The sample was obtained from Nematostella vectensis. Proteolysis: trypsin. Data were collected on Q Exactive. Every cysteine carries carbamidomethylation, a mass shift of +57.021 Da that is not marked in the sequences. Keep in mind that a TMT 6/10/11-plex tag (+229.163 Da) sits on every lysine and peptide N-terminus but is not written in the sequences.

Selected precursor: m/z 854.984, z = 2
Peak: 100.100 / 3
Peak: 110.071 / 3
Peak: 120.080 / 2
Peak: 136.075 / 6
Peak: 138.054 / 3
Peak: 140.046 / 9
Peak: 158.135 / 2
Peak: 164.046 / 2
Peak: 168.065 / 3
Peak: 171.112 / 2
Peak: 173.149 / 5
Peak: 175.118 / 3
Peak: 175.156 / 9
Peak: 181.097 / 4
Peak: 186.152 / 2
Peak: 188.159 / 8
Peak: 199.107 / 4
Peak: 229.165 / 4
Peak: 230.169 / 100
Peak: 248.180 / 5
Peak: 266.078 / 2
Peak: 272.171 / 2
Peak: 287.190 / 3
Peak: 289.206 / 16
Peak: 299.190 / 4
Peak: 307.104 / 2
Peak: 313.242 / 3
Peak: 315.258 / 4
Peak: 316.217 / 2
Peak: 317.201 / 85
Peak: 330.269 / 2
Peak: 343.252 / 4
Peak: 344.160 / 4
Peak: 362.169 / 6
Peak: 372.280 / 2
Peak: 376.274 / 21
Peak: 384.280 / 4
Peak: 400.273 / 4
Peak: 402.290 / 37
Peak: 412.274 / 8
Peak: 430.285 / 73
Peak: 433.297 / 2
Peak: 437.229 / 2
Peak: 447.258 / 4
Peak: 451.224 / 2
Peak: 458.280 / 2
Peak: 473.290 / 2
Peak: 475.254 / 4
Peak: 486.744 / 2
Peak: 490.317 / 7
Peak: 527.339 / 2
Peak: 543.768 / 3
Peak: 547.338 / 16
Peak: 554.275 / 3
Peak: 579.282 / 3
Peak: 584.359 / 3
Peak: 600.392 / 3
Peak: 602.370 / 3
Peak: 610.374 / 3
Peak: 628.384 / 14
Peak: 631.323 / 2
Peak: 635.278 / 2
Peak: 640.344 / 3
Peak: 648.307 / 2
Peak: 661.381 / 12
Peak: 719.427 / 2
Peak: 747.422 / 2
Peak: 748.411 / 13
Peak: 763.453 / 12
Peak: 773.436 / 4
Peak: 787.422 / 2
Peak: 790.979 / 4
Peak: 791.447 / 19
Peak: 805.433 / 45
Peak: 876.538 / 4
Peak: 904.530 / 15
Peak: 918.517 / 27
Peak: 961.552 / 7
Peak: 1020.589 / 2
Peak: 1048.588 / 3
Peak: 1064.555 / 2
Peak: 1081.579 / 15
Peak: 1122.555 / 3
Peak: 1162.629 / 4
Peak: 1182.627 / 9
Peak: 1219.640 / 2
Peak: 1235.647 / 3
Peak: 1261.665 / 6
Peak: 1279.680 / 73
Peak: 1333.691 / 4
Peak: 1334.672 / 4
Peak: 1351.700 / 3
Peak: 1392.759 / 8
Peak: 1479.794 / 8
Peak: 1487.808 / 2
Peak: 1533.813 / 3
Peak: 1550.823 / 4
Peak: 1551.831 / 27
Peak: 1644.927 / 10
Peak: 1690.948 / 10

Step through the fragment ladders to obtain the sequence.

For precursor m/z 854.984 and charge 2+: neutral mass 1707.953 Da.

y series, reading in from the C-terminus, initial value water plus a proton (19.018):
y1 376.274: +357.256 = K(+229.16)
y2 490.317: +114.043 = N
y3 547.338: +57.021 = G
y4 661.381: +114.043 = N
y5 748.411: +87.030 = S
y6 805.433: +57.022 = G
y7 918.517: +113.084 = L/I
y8 1081.579: +163.062 = Y
y9 1182.627: +101.048 = T
y10 1279.680: +97.053 = P
y11 1392.759: +113.079 = L/I
Between the last y ion and the whole peptide (MH+): 316.20 = S with the terminal +229.16

b series, read from the N-terminus, beginning at a proton (1.007):
b1 317.201: +316.194 = S with the terminal +229.16
b2 430.285: +113.084 = L/I
b3 527.339: +97.054 = P
b4 628.384: +101.045 = T
b5 791.447: +163.063 = Y
b6 904.530: +113.083 = L/I
b7 961.552: +57.022 = G
b8 1048.588: +87.036 = S
b9 1162.629: +114.041 = N
b10 1219.640: +57.011 = G
b11 1333.691: +114.051 = N
Gap between the last b ion and the whole peptide (MH+, less water): 357.26 = K(+229.16)

The matching sequence is SLPTYLGSNGNK, which has a calculated mass of 1707.956 Da. The masses do not tell L from I, so that choice is not read from the ladders.

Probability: 0.99
Fragment ions: immonium Y (136.075), int(LG) (171.112), int(PT-H2O) (181.097), int(PT) (199.107), cleaved tag (230.169), a(1) (289.206), b(1) (317.201), int(PTY-H2O) (344.160), int(PTY) (362.169), y(1) (376.274), a(2) (402.290), b(2)-H2O (412.274), b(2) (430.285), y(2)-NH3 (473.290), int(LPTY) (475.254), y(2) (490.317), b(3) (527.339), y(3) (547.338), a(4) (600.392), b(4)-H2O (610.374), b(4) (628.384), y(10)²⁺ (640.344), y(4) (661.381), y(5) (748.411), a(5) (763.453), b(5)-H2O (773.436), y(6)-H2O (787.422), b(5) (791.447), y(6) (805.433), a(6) (876.538), b(6) (904.530), y(7) (918.517), b(7) (961.552), a(8) (1020.589), b(8) (1048.588), y(8)-NH3 (1064.555), y(8) (1081.579), b(9) (1162.629), y(9) (1182.627), b(10) (1219.640), y(10)-H2O (1261.665), y(10) (1279.680), b(11) (1333.691), y(11) (1392.759)